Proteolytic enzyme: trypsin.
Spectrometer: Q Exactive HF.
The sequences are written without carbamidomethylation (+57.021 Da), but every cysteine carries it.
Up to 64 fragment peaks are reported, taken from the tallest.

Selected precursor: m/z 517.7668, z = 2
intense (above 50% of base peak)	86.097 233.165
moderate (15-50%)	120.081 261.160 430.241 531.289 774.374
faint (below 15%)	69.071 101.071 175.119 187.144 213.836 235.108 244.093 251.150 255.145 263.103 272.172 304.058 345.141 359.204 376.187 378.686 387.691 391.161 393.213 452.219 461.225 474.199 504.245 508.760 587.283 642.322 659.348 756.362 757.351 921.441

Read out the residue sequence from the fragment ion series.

Neutral mass 1033.519 Da (precursor m/z 517.7668, 2+).

y series from the C-terminal end, starting value H2O + H+ (19.018):
y1 175.119: +156.101 = R
y2 272.172: +97.053 = P
y3 359.204: +87.032 = S
y4 430.241: +71.037 = A
y5 531.289: +101.048 = T
y6 659.348: +128.059 = Q
y7 774.374: +115.026 = D
y8 921.441: +147.067 = F
Beyond the last y ion, up to the whole peptide (MH+): 113.09 = L/I

The b series is read from the N-terminus and starts from a proton (1.007):
b2 261.160: +260.153 = a gap consistent with F + L/I
b3 376.187: +115.027 = D
b4 504.245: +128.058 = Q

So the match is IFDQTASPR, and its mass works out to 1033.519 Da. Telling L from I takes more than these masses.

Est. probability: 99%
Matched peaks: Imm-L/I (86.10), Imm-Q (101.07), Imm-F (120.08), y1 (175.12), a2 (233.17), int(FD-28) (235.11), int(DQ) (244.09), y2-17 (255.15), b2 (261.16), int(FD) (263.10), y2 (272.17), int(DQT) (345.14), y3 (359.20), b3 (376.19), y7-18(2+) (378.69), y7(2+) (387.69), int(FDQ) (391.16), y4 (430.24), y8-18(2+) (452.22), y8(2+) (461.23), b4 (504.25), prec-18(2+) (508.76), y5 (531.29), b5-18 (587.28), y6-17 (642.32), y6 (659.35), y7-18 (756.36), y7-17 (757.35), y7 (774.37), y8 (921.44)